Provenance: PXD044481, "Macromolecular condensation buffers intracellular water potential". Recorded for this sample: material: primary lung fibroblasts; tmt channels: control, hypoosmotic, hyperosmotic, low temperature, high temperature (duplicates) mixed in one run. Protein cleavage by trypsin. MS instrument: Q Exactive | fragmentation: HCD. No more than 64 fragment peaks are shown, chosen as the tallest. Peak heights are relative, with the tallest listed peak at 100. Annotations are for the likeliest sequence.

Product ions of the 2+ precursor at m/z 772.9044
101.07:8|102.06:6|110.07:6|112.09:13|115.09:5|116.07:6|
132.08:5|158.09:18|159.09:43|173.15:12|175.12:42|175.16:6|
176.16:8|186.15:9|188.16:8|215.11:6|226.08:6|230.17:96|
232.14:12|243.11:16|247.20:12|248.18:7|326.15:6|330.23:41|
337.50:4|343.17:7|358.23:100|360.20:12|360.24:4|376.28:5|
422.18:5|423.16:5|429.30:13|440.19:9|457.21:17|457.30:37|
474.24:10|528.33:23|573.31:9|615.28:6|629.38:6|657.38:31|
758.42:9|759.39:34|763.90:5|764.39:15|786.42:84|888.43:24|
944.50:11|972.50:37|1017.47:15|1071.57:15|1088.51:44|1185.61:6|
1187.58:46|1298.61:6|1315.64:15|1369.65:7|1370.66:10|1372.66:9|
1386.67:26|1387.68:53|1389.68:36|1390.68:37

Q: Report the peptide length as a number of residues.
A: It contains 11 residues.

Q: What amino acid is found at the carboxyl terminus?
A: Arginine [R].

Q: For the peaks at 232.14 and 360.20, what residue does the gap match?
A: The spacing comes out at 128.06. That corresponds to glutamine (Q), residue mass 128.06.

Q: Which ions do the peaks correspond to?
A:
- 175.12: y(1)
- 232.14: y(2)
- 360.20: y(3)
- 474.24: y(4)
- 573.31: y(5)
- 759.39: y(6)
- 888.43: y(7)
- 1017.47: y(8)
- 1088.51: y(9)
- 1187.58: y(10)
- 358.23: b(1)
- 457.30: b(2)
- 528.33: b(3)
- 657.38: b(4)
- 786.42: b(5)
- 972.50: b(6)
- 1071.57: b(7)
- 1185.61: b(8)
- 158.09: y(1)-17
- 215.11: y(2)-17
- 343.17: y(3)-17
- 457.21: y(4)-17
- 330.23: a(1)
- 429.30: a(2)
- 629.38: a(4)
- 758.42: a(5)
- 944.50: a(6)
- 763.90: prec-18^2
- 764.39: prec-17^2
- 243.11: int. NQ
- 101.07: immonium Q
- 102.06: immonium E
- 112.09: immonium R-17
- 159.09: immonium W
- 230.17: intact tag

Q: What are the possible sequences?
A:
1. (+229.16)-QVAEEWVNQGR [almost certain, 99%]

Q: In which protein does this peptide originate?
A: N-acetylneuraminate lyase (Npl, Q9DCJ9), residues 65 to 75.

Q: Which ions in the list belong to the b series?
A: b1, b2, b3, b4, b5, b6, b7 and b8.

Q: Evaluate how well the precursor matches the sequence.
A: The deviation from the calculated m/z of 772.9046 is -0.2 ppm.

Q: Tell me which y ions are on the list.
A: y1, y2, y3, y4, y5, y6, y7, y8, y9 and y10.